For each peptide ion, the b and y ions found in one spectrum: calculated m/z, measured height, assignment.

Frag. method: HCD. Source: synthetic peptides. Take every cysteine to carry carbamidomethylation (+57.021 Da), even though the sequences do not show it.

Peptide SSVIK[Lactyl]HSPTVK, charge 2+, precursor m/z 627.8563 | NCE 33
147.113;594 [y1]
175.071;332 [b2]
246.181;278 [y2]
274.140;625 [b3]
334.690;60 [y6^2]
347.229;145 [y3]
387.224;259 [b4]
434.748;188 [y7^2]
444.282;825 [y4]
491.290;336 [y8^2]
505.269;81 [b9^2]
531.314;700 [y5]
540.824;293 [y9^2]
584.340;85 [y10^2]
587.340;81 [b5]
668.373;974 [y6]
724.399;201 [b6]
811.431;199 [b7]
868.489;1000 [y7]
981.573;753 [y8]
1009.531;118 [b9]
1080.641;146 [y9]
1108.600;107 [b10]

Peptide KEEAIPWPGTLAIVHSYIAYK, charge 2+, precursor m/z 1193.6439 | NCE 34
147.113;363 [y1]
258.145;414 [b2]
387.187;391 [b3]
458.225;1000 [b4]
571.309;605 [b5]
1120.591;700 [b20^2]
1164.641;972 [y10]
1729.927;647 [b16]

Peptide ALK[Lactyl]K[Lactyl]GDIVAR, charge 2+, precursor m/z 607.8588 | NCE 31
175.119;1000 [y1]
185.128;239 [b2]
246.156;361 [y2]
345.224;318 [y3]
385.245;533 [b3]
458.309;241 [y4]
515.798;539 [y8^2]
572.340;86 [y9^2]
573.336;242 [y5]
585.361;15 [b4]
630.357;997 [y6]
642.382;27 [b5]
830.473;986 [y7]
1030.589;488 [y8]
1040.599;11 [b9]

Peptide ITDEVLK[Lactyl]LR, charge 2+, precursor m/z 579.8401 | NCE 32
175.119;1000 [y1]
215.139;391 [b2]
288.203;324 [y2]
330.166;134 [b3]
436.242;76 [b7^2]
459.209;214 [b4]
472.774;57 [y7^2]
488.319;230 [y3]
523.298;87 [y8^2]
601.403;528 [y4]
671.361;40 [b6]
700.472;257 [y5]
829.514;297 [y6]
944.541;864 [y7]
1045.589;502 [y8]

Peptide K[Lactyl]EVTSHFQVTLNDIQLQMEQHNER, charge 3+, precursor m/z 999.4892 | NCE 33
175.119;1000 [y1]
304.162;237 [y2]
330.166;282 [b2]
418.204;299 [y3]
429.234;262 [b3]
451.224;651 [b7^2]
472.206;110 [y7^2]
515.254;280 [b8^2]
530.282;56 [b4]
536.235;133 [y8^2]
555.263;321 [y4]
564.788;79 [b9^2]
592.777;89 [y9^2]
615.312;258 [b10^2]
656.807;93 [y10^2]
683.322;342 [y5]
713.349;70 [y11^2]
728.875;72 [b12^2]
754.373;184 [b6]
786.389;320 [b13^2]
812.365;447 [y6]
901.441;271 [b7]
943.405;833 [y7]
1029.500;265 [b8]
1071.464;958 [y8]
1128.568;650 [b9]
1184.548;897 [y9]
1190.577;89 [y19^2]
1229.616;237 [b10]
1312.606;761 [y10]
1342.700;129 [b11]
1425.690;178 [y11]
1540.717;93 [y12]
1571.770;289 [b13]
1654.760;111 [y13]
1684.854;75 [b14]

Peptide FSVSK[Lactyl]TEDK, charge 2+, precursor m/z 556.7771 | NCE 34
147.113;115 [y1]
235.108;264 [b2]
262.140;117 [y2]
390.193;21 [y6^2]
391.182;78 [y3]
439.727;53 [y7^2]
492.230;296 [y4]
692.346;208 [y5]
779.378;1000 [y6]
878.447;654 [y7]
965.479;520 [y8]

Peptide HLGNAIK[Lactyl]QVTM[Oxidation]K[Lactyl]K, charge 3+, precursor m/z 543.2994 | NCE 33
147.113;258 [y1]
251.150;303 [b2]
308.172;43 [b3]
347.229;284 [y2]
347.694;31 [y5^2]
403.730;83 [b7^2]
422.215;168 [b4]
493.252;1000 [b5]
494.264;400 [y3]
511.781;46 [y7^2]
595.312;557 [y4]
606.336;814 [b6]
694.380;330 [y5]
806.452;163 [b7]
822.439;299 [y6]
934.510;154 [b8]
1022.555;153 [y7]

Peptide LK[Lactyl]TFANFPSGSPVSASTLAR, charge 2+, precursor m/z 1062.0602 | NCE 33
175.119;70 [y1]
246.156;27 [y2]
314.207;167 [b2]
359.240;18 [y3]
415.255;105 [b3]
547.320;39 [y5]
562.324;15 [b4]
618.357;21 [y6]
633.361;16 [b5]
688.862;9 [y14^2]
705.389;53 [y7]
747.404;19 [b6]
894.472;40 [b7]
901.510;139 [y9]
988.542;42 [y10]
1045.564;69 [y11]
1132.596;67 [y12]
1229.648;1000 [y13]
1376.717;166 [y14]
1490.760;150 [y15]
1561.797;80 [y16]
1708.865;46 [y17]
1809.913;41 [y18]

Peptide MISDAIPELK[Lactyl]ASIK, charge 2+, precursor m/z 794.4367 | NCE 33
147.113;301 [y1]
245.132;130 [b2]
260.197;81 [y2]
347.229;53 [y3]
418.266;64 [y4]
447.191;58 [b4]
518.228;302 [b5]
618.382;79 [y5]
731.466;75 [y6]
957.562;1000 [y8]
1070.646;119 [y9]
1141.683;61 [y10]
1170.608;76 [b10]
1343.742;165 [y12]